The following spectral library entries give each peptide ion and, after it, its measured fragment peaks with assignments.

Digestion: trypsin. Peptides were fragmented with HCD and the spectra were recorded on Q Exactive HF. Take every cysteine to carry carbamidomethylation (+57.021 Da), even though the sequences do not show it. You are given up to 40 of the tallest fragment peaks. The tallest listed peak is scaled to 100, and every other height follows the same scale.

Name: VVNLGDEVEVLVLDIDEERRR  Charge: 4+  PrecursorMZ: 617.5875
650.851  100 "y10++", 707.393  97 "y11++", 1021.528  94 "y17++", 601.317  84 "y9++",
821.450  83 "y13++", 171.149  60 "a2+", 756.927  57 "y12++", 200.139  44 "int. NL-CO",
487.260  37 "y7++", 175.119  34 "y1+", 870.983  31 "y14++", 544.776  31 "y8++",
199.144  31 "b2+", 812.942  28 "y13-NH3++", 313.186  24 "b3+", 373.208  23 "y5++",
955.471  22 "b9+", 935.505  22 "y15++", 1012.519  21 "y17-H2O++", 812.449  21 "y13-H2O++",
727.364  21 "b7+", 642.342  20 "y10-NH3++", 698.384  17 "y11-H2O++", 641.847  17 "y10-H2O++",
228.134  15 "int. NL", 592.314  15 "y9-H2O++", 993.019  15 "y16++", 710.342  12,
592.808  11 "y9-NH3++", 1083.058  11, 183.113  11, 185.164  11,
1054.534  11 "b10+", 302.098  10 "int. GDE", 229.117  10 "int. EV", 813.427  10,
748.428  10, 826.429  10 "b8+", 201.123  9 "int. EV-CO", 926.499  9 "y15-H2O++"
Conf.: 99%

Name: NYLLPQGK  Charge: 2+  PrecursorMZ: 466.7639
429.244  100 "y4+", 250.118  84 "a2+", 86.097  61 "immonium L/I", 136.075  47 "immonium Y",
542.328  38 "y5+", 655.412  37 "y6+", 120.081  26, 278.113  23 "b2+",
88.040  22, 129.102  22 "y1-H2O+", 391.197  21 "b3+", 187.144  20,
226.118  18 "int. PQ", 72.081  17, 84.081  17 "immonium K-NH3", 272.171  16,
233.091  16, 719.347  15, 70.066  14 "immonium P", 147.112  14 "y1+",
449.739  12, 110.071  11, 204.133  10 "y2+", 283.143  9,
175.119  9, 197.128  8, 169.133  8, 411.233  8 "y4-H2O+",
124.039  8, 101.071  8 "immonium Q", 828.455  8, 146.060  7,
130.086  7 "y1-NH3+", 87.056  7 "a1+", 483.288  7, 622.314  6,
215.139  5, 357.144  5, 191.081  5, 374.171  5 "b3-NH3+"
Conf.: 99%

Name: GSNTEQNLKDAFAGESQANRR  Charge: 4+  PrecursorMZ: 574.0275
661.314  100 "y12++", 717.348  57 "b14++", 679.002  55 "y18+++", 533.759  50,
711.343  48, 603.798  45 "y11++", 725.862  41 "y13++ M+1", 717.012  40 "y19+++",
753.364  39, 596.629  38, 645.651  37 "y17+++ M+1", 568.284  36 "y10++",
639.647  35, 494.746  34 "y9++", 725.357  34 "y13++", 187.143  31,
839.420  30, 804.388  30, 903.448  27 "y16++ M+1", 782.407  27 "y14++ M+1",
803.884  26, 645.317  26 "y17+++", 838.929  25 "y15++", 602.638  24 "y16+++ M+1",
459.231  24 "y8++", 639.312  24, 555.766  23, 781.902  22 "y14++",
920.437  21, 244.165  18, 565.519  18, 630.330  18,
602.302  16 "y16+++", 569.521  16 "precursor-H2O++++", 565.278  16, 559.620  15 "y15+++",
534.008  15, 609.308  15, 175.119  15 "y1+", 902.952  15 "y16++"
Conf.: 99%

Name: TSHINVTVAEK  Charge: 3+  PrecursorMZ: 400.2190
347.191  100 "y3+", 446.260  99 "y4+", 553.271  78 "b5+", 147.112  73 "y1+",
547.307  73 "y5+", 129.102  70 "y1-H2O+", 84.081  61 "immonium K-NH3", 86.097  58 "immonium L/I",
130.086  37 "y1-NH3+", 652.336  35 "b6+", 326.144  35 "b3+", 258.144  33 "y2-H2O+",
276.155  31 "y2+", 110.071  31 "immonium H", 173.128  28 "int. VT-CO", 312.675  27,
439.228  24 "b4+", 304.163  23, 225.098  19 "int. SH", 136.076  18,
201.123  18 "int. VT", 84.045  18 "immonium E-H2O", 171.113  16 "int. VA", 102.055  14 "immonium E",
240.133  13, 277.138  13 "b5++", 368.191  12 "b7-H2O++", 535.262  12 "b5-H2O+",
634.328  12 "b6-H2O+", 549.299  11 "y10++", 365.194  11 "int. HIN", 201.087  10 "int. AE",
308.135  10 "b3-H2O+", 624.340  10 "a6+", 735.374  10 "b7-H2O+", 536.252  10,
377.198  9 "b7++", 161.092  9 "a2+", 338.181  9 "int. SHI", 173.092  8 "int. AE-CO"
Conf.: 99%

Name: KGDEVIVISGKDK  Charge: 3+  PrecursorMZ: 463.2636
129.102  100 "y1-H2O+", 534.286  98 "y5+", 642.344  80 "b6+", 647.369  70 "y6+",
529.260  65 "b5+", 570.822  63, 147.113  47 "y1+", 741.410  47 "b7+",
130.086  38 "y1-NH3+", 746.441  36 "y7+", 105.066  35, 136.076  33,
110.071  28, 514.278  25, 248.070  24, 120.081  24,
442.301  23, 175.119  20, 698.413  20, 447.254  19 "y4+",
501.268  17 "a5+", 699.335  17, 246.181  16, 185.164  16 "int. VI-CO",
895.462  14, 102.055  13 "immonium E", 614.344  12, 262.140  12 "y2+",
713.421  12 "a7+", 422.213  11, 186.124  11 "b2+", 324.188  11 "y6++",
213.033  11, 131.082  11, 213.160  10 "int. VI", 466.206  10,
430.194  10 "b4+", 511.251  10 "b5-H2O+", 457.590  9 "precursor-NH3+++", 602.794  9
Conf.: 99%